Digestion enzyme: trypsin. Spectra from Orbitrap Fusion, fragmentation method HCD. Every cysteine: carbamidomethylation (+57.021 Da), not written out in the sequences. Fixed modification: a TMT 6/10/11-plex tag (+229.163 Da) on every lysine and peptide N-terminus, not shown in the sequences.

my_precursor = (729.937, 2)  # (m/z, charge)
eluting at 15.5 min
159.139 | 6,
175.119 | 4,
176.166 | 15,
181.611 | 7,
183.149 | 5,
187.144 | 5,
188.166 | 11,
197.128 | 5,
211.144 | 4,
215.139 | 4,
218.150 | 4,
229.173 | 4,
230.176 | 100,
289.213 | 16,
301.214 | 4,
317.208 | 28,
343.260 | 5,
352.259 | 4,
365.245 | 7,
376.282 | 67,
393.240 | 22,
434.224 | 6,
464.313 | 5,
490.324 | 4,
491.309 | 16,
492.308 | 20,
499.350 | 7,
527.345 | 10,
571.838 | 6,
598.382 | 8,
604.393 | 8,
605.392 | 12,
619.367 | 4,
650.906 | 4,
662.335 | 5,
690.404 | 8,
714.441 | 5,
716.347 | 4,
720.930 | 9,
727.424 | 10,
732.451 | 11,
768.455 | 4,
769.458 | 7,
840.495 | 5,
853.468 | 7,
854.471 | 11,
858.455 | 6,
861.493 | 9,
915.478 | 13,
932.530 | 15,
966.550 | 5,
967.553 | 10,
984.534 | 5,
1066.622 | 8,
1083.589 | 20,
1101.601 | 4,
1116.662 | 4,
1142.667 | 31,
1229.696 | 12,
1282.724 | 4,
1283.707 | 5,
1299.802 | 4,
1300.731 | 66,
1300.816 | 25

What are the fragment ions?
a1 289.213 | b1 317.208 | y1 376.282 | y2 491.309 | a3 499.350 | b3 527.345 | y8++ 571.838 | b4 598.382 | y3 604.393 | y4-H2O 714.441 | parent-H2O++ 720.930 | b5 727.424 | y4 732.451 | y5 861.493 | y6 932.530 | b8 1083.589 | y8 1142.667

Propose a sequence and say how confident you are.
SPIAEQLDK
Confidence: confident

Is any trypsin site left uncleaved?
No missed cleavages.